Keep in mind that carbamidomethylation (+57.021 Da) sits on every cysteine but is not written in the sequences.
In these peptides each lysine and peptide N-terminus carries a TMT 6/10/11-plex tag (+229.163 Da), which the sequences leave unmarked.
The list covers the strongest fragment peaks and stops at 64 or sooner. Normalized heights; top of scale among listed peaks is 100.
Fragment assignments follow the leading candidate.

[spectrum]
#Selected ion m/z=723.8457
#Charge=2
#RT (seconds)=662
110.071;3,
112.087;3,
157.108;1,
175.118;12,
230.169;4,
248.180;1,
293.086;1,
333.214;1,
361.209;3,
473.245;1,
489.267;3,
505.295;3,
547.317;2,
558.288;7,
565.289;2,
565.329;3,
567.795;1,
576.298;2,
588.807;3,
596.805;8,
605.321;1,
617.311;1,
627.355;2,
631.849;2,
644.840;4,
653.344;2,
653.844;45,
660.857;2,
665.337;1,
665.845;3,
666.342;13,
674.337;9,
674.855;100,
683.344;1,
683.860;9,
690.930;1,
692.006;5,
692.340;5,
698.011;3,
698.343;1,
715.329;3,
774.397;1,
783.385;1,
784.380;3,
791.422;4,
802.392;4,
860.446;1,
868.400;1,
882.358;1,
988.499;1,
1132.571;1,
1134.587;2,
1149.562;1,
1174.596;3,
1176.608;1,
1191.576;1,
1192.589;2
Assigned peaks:
* 110.071 = imm H
* 112.087 = imm R-NH3
* 157.108 = y1-H2O+
* 175.118 = y1+
* 230.169 = whole tag
* 333.214 = a1+
* 361.209 = b1+
* 489.267 = b2+
* 547.317 = y4-H2O+
* 558.288 = b3-H3PO4+
* 565.329 = y4+
* 617.311 = int. PEPHR
* 674.855 = parent-H3PO4++
* 715.329 = parent-NH3++
* 774.397 = y6-NH3+
* 784.380 = b5-H3PO4+
* 791.422 = y6+
* 860.446 = y7-H3PO4+
* 882.358 = b5+
* 988.499 = y8-H3PO4+
* 1174.596 = b8-H3PO4+
Assignment: MQS(ph)PEPHRR, secure
Mods: phosphorylation on S3
Formula: C54[13C]4H97N19[15N]O19PS
Calculated mass: 1445.6802 Da
Share of listed intensity explained: 52%
Bonds covered: 5 of 8
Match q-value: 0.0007
Source protein: Pre-mRNA-splicing factor 38A (prpf38a, Q6DHU4)
Location: 207-215
Organism: Danio rerio
Order taken from the database: P4-E5, P6-R8

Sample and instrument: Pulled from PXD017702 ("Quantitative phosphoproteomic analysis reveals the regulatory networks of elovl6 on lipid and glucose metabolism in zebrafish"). Species of origin: Danio rerio. Conditions of this sample: material: liver; extract: IMAC phosphopeptide enrichment; tmt mix: wild type and elovl6 knockout livers. Digestion was done with trypsin. Which instrument and fragmentation? Q Exactive Plus and HCD.